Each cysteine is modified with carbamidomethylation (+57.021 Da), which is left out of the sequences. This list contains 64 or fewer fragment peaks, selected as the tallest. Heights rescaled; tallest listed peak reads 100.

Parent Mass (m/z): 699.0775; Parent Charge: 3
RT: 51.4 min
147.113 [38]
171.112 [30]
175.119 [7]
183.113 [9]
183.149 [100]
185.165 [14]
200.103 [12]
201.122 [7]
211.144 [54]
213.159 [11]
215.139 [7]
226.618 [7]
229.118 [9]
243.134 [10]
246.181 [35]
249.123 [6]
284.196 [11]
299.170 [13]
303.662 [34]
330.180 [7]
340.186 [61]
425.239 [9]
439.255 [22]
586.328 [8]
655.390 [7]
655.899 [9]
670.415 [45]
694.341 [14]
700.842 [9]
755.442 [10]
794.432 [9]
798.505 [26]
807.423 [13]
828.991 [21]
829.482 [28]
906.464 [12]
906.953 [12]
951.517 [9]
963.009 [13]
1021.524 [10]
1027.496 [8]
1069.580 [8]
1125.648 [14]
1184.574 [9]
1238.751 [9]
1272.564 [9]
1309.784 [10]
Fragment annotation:
147.113 → y1+ +K
246.181 → y2+ +V
670.415 → y6+
798.505 → y7+ +K
1125.648 → y10+ +NNV
1238.751 → y11+ +L
1309.784 → y12+ +A
655.390 → y12++
755.442 → y14++ +TV
828.991 → y15++ +F
211.144 → b2+ +PL
340.186 → b3+ +E
439.255 → b4+ +V
586.328 → b5+ +F
183.149 → a2+
171.112 → internal VA
183.113 → internal TV-H2O
201.122 → internal TV
215.139 → internal LE-CO
229.118 → internal EV
243.134 → internal LE
249.123 → internal FT
284.196 → internal VAL
299.170 → internal ALN
425.239 → internal PVVE
ID: PLEVFTVALNNVKPVVEVK (very high)
Modified residues: none
Formula: C98H163N23O27
Monoisotopic mass: 2094.2089 Da
Bond coverage: 11 of 18
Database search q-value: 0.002
Precursor neutral mass: 2094.211 Da
Cleavage: one end was not made by the enzyme
Order taken from the database: P1-L2, T6-V7, N10-V12, P14-E17

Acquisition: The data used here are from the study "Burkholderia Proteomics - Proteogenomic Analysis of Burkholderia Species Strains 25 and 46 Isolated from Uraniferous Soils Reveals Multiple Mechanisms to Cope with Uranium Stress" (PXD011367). Derived from Burkholderia sp. H5.7(2011). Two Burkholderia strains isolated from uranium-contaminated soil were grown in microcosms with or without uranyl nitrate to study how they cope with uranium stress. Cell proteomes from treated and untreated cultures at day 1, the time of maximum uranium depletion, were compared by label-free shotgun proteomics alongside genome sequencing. Recorded for this sample: strain: SRS-46; genome: SAMN08567954; material: cells; treatment: uranyl nitrate; dose: 1000 µM uranium; time: 1 day; medium: 4 M medium with 0.04% yeast extract. Enzyme used for proteolysis: trypsin. Acquisition was done on Q Exactive.